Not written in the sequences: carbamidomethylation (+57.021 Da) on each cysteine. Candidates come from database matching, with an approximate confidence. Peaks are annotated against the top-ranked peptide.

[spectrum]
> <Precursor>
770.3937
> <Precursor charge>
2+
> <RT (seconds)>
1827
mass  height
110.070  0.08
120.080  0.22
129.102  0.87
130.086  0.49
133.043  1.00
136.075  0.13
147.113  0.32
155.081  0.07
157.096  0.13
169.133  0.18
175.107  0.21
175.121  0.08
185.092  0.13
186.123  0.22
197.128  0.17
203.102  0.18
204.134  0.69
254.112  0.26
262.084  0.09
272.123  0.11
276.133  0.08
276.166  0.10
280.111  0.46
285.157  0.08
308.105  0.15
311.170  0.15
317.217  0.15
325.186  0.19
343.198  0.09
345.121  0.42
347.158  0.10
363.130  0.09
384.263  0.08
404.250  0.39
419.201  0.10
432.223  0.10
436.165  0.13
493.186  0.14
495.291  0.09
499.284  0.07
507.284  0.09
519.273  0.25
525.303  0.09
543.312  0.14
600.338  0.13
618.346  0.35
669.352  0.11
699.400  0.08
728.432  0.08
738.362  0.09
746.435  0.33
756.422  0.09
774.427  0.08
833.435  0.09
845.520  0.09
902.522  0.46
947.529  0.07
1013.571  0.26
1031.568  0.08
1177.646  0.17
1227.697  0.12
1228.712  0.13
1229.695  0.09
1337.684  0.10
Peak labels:
m/z 120.08: imm. F
m/z 129.10: y1-H2O
m/z 130.09: y1-NH3
m/z 133.04: imm. C(cam)
m/z 147.11: y1
m/z 157.10: internal GV
m/z 175.11: a2
m/z 185.09: b2-H2O
m/z 186.12: y2-H2O
m/z 203.10: b2
m/z 204.13: y2
m/z 262.08: internal TC
m/z 276.13: internal FQ
m/z 280.11: internal CF-CO
m/z 285.16: internal QGV
m/z 308.11: internal CF
m/z 317.22: y3
m/z 343.20: internal KVD
m/z 345.12: b3-H2O
m/z 363.13: b3
m/z 404.25: y4
m/z 432.22: internal FQGV
m/z 436.17: internal CFQ
m/z 493.19: internal CFQG
m/z 507.28: y10-NH3²⁺
m/z 519.27: y5
m/z 600.34: y6-H2O
m/z 618.35: y6
m/z 669.35: y12²⁺
m/z 728.43: y7-H2O
m/z 746.44: y7
m/z 845.52: y8
m/z 902.52: y9
m/z 1013.57: y10-NH3
m/z 1177.65: y11
m/z 1337.68: y12
Candidate sequences:
* TTCFQGVKVDSLGK (0.99)
Mods: only the fixed ones
Elemental formula: C66H110N18O22S
Calculated mass: 1538.7763 Da
Error: -2.2 ppm
Share of listed intensity explained: 75%
Measured neutral mass: 1538.773 Da
Order not fixed by the main ion series: F4-Q5

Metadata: Sample details: run type: standard. Fragmentation = HCD. These are synthetic peptides, not a digest.